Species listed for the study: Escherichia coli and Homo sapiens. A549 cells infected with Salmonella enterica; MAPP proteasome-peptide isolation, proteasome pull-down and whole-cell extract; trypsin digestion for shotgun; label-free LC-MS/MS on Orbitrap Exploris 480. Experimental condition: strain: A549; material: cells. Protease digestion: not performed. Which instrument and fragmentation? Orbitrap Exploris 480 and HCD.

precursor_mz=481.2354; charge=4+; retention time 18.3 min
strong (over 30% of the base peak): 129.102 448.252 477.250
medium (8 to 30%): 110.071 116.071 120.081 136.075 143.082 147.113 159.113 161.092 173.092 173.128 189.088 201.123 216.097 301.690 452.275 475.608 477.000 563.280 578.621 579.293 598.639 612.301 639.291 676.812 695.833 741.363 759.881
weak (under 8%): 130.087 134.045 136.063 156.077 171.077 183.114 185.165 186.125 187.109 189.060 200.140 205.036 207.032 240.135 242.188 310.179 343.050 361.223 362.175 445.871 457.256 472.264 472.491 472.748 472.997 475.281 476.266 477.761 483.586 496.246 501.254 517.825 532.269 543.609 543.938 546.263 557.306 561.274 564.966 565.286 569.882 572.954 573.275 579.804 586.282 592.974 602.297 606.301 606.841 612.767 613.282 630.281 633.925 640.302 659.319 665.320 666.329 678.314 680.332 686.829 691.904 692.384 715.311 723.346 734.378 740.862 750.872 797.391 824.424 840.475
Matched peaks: 361.223 [y3 +RSV], 448.252 [y4 +S], 563.280 [y5 +D], 678.314 [y6 +D], 639.291 [y12²⁺], 695.833 [y13²⁺ +I], 759.881 [y14²⁺ +K], 578.621 [y16³⁺ +SQ], 612.301 [y17³⁺ +T], 189.088 [b2 +ST], 532.269 [b5 +SQK], 579.293 [b11²⁺], 680.332 [b13²⁺ +SD], 573.275 [b16³⁺ +DSR], 187.109 [y2-H2O], 630.281 [y12-H2O²⁺], 686.829 [y13-H2O²⁺], 750.872 [y14-H2O²⁺], 171.077 [b2-H2O], 161.092 [a2]
Leading candidate: STSQKISRPGDSDDSRSV (0.99)
Molecular formula: C75H128N26O33
Monoisotopic mass: 1920.9137 Da
Share of listed intensity explained: 26%
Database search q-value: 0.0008
Protein: Heterogeneous nuclear ribonucleoprotein L (HNRNPL, P14866)
Position in protein: 174-191
Taxon: Homo sapiens
Measured neutral mass: 1920.912 Da
Order taken from the database: S3-Q4, S7-D11, S17-V18